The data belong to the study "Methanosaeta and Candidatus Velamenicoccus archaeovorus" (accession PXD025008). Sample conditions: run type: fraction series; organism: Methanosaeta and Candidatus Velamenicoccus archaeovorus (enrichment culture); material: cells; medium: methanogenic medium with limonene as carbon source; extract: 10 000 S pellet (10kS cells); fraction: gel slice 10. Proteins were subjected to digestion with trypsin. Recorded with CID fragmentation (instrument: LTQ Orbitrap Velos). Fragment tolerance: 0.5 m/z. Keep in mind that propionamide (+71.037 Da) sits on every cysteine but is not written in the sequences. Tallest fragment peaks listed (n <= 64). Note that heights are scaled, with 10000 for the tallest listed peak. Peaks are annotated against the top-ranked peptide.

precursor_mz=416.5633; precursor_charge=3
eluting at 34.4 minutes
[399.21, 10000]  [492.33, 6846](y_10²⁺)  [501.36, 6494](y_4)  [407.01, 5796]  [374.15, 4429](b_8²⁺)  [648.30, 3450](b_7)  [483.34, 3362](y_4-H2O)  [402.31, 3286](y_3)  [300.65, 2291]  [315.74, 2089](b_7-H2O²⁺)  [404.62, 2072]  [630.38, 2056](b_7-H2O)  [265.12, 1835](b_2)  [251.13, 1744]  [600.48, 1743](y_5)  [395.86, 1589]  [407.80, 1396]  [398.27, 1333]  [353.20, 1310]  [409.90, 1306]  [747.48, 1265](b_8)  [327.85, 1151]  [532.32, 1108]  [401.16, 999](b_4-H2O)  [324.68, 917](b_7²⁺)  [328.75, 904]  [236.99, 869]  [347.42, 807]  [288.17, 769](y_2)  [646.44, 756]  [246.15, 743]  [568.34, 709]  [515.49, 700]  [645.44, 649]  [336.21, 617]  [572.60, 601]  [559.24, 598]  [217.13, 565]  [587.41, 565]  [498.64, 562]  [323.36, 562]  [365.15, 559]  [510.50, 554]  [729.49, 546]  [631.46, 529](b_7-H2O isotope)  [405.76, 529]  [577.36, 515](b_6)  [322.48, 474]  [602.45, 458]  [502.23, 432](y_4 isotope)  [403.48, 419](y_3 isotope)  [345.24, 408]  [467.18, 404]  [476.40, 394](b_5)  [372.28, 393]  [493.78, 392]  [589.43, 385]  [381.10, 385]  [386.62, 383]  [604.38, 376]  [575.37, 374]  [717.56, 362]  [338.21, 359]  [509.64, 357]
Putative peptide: YTPGGTAVVNLR
Certainty: 0.99
Theoretical neutral mass: 1246.6670 Da | Matched intensity: 46% | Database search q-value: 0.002 | Measured neutral mass: 1246.668 Da